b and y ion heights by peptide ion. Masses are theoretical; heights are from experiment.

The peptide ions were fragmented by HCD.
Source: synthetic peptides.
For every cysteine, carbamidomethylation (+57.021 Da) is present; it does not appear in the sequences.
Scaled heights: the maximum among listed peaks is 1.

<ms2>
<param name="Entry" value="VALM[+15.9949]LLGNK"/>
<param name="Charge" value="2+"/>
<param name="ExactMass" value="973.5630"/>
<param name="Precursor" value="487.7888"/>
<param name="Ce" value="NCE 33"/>
<mz>147.113 171.113 284.197 318.177 402.736 431.261 544.345 691.381 804.465 875.502</mz>
<intensity>0.53 1.00 0.16 0.49 0.40 0.27 0.50 0.61 0.53 0.44</intensity>
<ion>"y1" "b2" "b3" "y3" "y7++" "y4" "y5" "y6" "y7" "y8"</ion>
</ms2>

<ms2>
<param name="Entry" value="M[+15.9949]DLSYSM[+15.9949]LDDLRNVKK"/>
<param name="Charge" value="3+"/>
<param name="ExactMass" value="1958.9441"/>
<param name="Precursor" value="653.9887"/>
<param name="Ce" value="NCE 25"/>
<mz>147.113 263.070 275.208 374.276 376.154 379.256 436.769 463.186 488.319 494.283 550.825 624.342 644.420 667.858 713.281 749.390 757.504 792.906 849.448 872.531 906.962 987.558 1100.642 1203.454</mz>
<intensity>0.14 0.70 0.06 0.01 0.53 0.09 0.04 0.09 0.01 0.02 0.03 0.05 0.01 0.40 0.01 0.43 0.03 1.00 0.42 0.03 0.18 0.01 0.01 0.01</intensity>
<ion>"y1" "b2" "y2" "y3" "b3" "y6++" "y7++" "b4" "y4" "y8++" "y9++" "y10++" "y5" "y11++" "b6" "y12++" "y6" "y13++" "y14++" "y7" "y15++" "y8" "y9" "b10"</ion>
</ms2>

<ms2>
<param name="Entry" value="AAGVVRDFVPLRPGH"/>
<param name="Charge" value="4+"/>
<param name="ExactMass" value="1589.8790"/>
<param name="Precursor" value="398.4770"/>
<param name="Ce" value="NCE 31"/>
<mz>143.081 156.077 200.103 213.098 299.171 310.151 338.698 388.232 398.556 431.579 464.602 466.252 483.609 507.288 519.280 579.336 597.331 646.865 676.389 696.399 718.412 724.910 775.457 922.526</mz>
<intensity>0.13 0.17 0.02 0.02 0.01 0.08 0.42 0.03 0.01 0.03 0.02 0.06 0.08 0.02 0.01 0.13 0.02 0.07 1.00 0.02 0.02 0.07 0.03 0.01</intensity>
<ion>"b2" "y1" "b3" "y2" "b4" "y3" "y6++" "y7++" "y10+++" "y11+++" "y12+++" "y4" "y13+++" "y14+++" "y9++" "y5" "y10++" "y11++" "y6" "y12++" "b14++" "y13++" "y7" "y8"</ion>
</ms2>

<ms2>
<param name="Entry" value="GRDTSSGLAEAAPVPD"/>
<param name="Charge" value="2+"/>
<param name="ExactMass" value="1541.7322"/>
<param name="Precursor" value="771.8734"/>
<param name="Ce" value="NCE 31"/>
<mz>231.098 330.166 423.209 427.219 487.731 498.256 523.249 558.768 607.294 774.374 845.411 974.454 1045.491 1116.528 1213.581 1312.649</mz>
<intensity>1.00 0.01 0.02 0.08 0.05 0.02 0.08 0.04 0.06 0.03 0.04 0.06 0.08 0.33 0.01 0.37</intensity>
<ion>"y2" "y3" "b9++" "y4" "b10++" "y5" "b11++" "b12++" "b13++" "b8" "b9" "b10" "b11" "b12" "b13" "b14"</ion>
</ms2>

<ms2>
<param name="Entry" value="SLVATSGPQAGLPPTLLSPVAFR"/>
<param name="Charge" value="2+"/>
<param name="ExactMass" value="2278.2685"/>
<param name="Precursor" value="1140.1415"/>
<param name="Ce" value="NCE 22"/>
<mz>322.187 589.346 676.378 789.462 832.480 904.507 912.479 955.031 969.500 990.549 1082.584 1197.699 1367.805 1438.842 1663.953</mz>
<intensity>0.06 0.06 0.05 0.07 0.12 0.06 0.11 0.06 0.07 0.11 0.50 1.00 0.19 0.06 0.07</intensity>
<ion>"y2" "y5" "y6" "y7" "y16++" "y18++" "b10" "y19++" "b11" "y20++" "b12" "y11" "y13" "y14" "y16"</ion>
</ms2>

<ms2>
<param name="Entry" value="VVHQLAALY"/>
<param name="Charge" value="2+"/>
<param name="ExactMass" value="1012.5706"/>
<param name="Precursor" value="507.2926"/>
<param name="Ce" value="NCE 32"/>
<mz>182.081 289.176 295.165 324.695 336.203 360.214 366.202 464.262 550.324 577.346 648.383 719.420 832.504</mz>
<intensity>0.98 0.01 0.21 0.04 0.19 0.01 0.01 0.33 0.02 0.34 0.60 1.00 0.11</intensity>
<ion>"y1" "b5++" "y2" "b6++" "b3" "b7++" "y3" "b4" "y5" "b5" "b6" "b7" "b8"</ion>
</ms2>

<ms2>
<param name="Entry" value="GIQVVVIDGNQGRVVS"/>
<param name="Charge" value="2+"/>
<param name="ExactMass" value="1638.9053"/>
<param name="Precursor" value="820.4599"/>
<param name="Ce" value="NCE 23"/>
<mz>171.113 299.171 304.187 398.240 460.288 497.308 517.309 596.377 645.368 668.870 709.461 718.404 735.407 759.411 767.939 816.432 824.488 881.509 931.459 1044.543 1123.611 1143.612 1242.680 1336.733 1341.749 1435.802</mz>
<intensity>0.09 0.69 0.04 0.84 0.05 0.91 0.15 0.70 0.08 0.58 0.34 0.67 0.10 0.19 0.29 0.46 0.12 0.04 0.74 0.81 0.08 1.00 0.47 0.08 0.16 0.06</intensity>
<ion>"b2" "b3" "y3" "b4" "y4" "b5" "y5" "b6" "y6" "b13++" "b7" "b14++" "y14++" "y7" "b15++" "y8" "b8" "b9" "y9" "y10" "b11" "y11" "y12" "b13" "y13" "b14"</ion>
</ms2>

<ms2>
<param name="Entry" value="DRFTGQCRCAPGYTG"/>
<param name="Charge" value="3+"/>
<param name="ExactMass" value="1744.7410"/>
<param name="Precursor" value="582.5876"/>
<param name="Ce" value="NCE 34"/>
<mz>177.087 272.135 353.169 494.225 511.235 520.251 591.251 626.769 675.296 703.806 705.331 785.338</mz>
<intensity>0.47 0.03 0.01 0.05 0.07 0.03 0.13 0.33 0.02 1.00 0.03 0.41</intensity>
<ion>"y2" "b2" "b6++" "y5" "b8++" "b4" "b9++" "b10++" "b11++" "b12++" "b6" "b13++"</ion>
</ms2>

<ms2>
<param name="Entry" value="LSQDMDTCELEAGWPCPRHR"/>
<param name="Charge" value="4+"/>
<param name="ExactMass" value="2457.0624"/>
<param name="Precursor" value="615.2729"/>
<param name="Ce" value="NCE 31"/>
<mz>175.119 201.123 329.182 411.711 444.209 504.751 533.262 568.780 575.249 633.301 689.844 754.365 822.415 834.380 1080.397</mz>
<intensity>0.25 0.16 0.03 0.33 0.08 0.15 0.63 0.80 0.03 1.00 0.43 0.23 0.03 0.04 0.08</intensity>
<ion>"y1" "b2" "b3" "y6++" "b4" "y7++" "y8++" "y9++" "b5" "y10++" "y11++" "y12++" "y6" "y13++" "b9"</ion>
</ms2>

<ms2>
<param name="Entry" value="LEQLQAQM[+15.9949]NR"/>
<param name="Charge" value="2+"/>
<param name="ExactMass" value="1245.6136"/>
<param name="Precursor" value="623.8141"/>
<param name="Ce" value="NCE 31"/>
<mz>175.119 243.134 289.162 371.193 382.179 436.197 438.721 484.277 502.751 564.256 612.335 635.293 683.372 763.352 876.436 1004.494 1133.537</mz>
<intensity>0.06 0.47 0.12 0.83 0.03 0.23 0.04 0.11 0.04 0.36 0.04 0.88 0.02 1.00 0.65 0.38 0.04</intensity>
<ion>"y1" "b2" "y2" "b3" "y6++" "y3" "y7++" "b4" "y8++" "y4" "b5" "y5" "b6" "y6" "y7" "y8" "y9"</ion>
</ms2>

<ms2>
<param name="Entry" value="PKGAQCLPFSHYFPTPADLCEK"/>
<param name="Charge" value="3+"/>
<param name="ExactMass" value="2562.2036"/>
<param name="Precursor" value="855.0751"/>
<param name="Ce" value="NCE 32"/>
<mz>147.113 226.155 276.155 416.697 436.186 549.270 612.303 664.297 693.835 755.387 767.369 832.387 933.435 999.508 1030.487 1086.540 1177.556 1340.619</mz>
<intensity>0.21 0.26 0.10 0.17 0.11 0.20 0.32 0.15 0.38 0.25 0.29 0.54 0.14 0.22 1.00 0.27 0.50 0.17</intensity>
<ion>"y1" "b2" "y2" "y7++" "y3" "y4" "b11++" "y5" "b12++" "b7" "b13++" "y7" "y8" "b9" "y9" "b10" "y10" "y11"</ion>
</ms2>

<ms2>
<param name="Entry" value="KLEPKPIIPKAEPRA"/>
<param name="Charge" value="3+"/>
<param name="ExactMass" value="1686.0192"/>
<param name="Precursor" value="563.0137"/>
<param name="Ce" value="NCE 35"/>
<mz>242.186 336.195 343.209 347.218 371.229 384.722 403.760 441.264 460.302 468.282 472.251 543.289 546.332 596.377 610.380 658.906 671.383 723.427 768.436 779.969 806.513 881.520 919.598 1091.657</mz>
<intensity>0.05 0.07 0.40 0.05 0.13 0.39 0.08 0.05 0.02 0.02 0.04 0.34 0.23 0.09 0.06 0.12 0.18 0.03 1.00 0.04 0.09 0.10 0.15 0.23</intensity>
<ion>"b2" "y6++" "y3" "b6++" "b3" "y7++" "b7++" "y8++" "b8++" "b4" "y4" "y5" "y10++" "b5" "y11++" "y12++" "y6" "y13++" "y7" "y14++" "b7" "y8" "b8" "y10"</ion>
</ms2>

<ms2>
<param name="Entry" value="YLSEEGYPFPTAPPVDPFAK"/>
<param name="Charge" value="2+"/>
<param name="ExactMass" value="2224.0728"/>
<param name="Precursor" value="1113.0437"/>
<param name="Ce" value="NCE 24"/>
<mz>147.113 218.150 277.155 364.187 462.271 493.229 570.308 577.298 622.272 643.843 679.293 692.369 773.419 773.901 802.411 842.357 866.933 870.472 931.454 939.409 941.509 974.970 1031.512 1042.557 1086.478 1139.609 1183.531 1284.578 1286.678 1355.615 1383.731 1546.794 1603.816 1648.789 1732.858 1763.816</mz>
<intensity>0.02 0.03 0.03 0.01 0.29 0.05 0.02 0.06 0.04 0.01 0.05 0.05 0.04 0.05 0.02 0.29 0.02 0.75 0.02 0.02 0.12 0.06 0.01 0.02 0.17 0.47 0.01 0.04 0.05 0.23 1.00 0.03 0.08 0.02 0.04 0.05</intensity>
<ion>"y1" "y2" "b2" "b3" "y4" "b4" "y11++" "y5" "b5" "y12++" "b6" "y13++" "y7" "y14++" "y15++" "b7" "y16++" "y8" "y17++" "b8" "y9" "y18++" "y19++" "y10" "b9" "y11" "b10" "b11" "y12" "b12" "y13" "y14" "y15" "b15" "y16" "b16"</ion>
</ms2>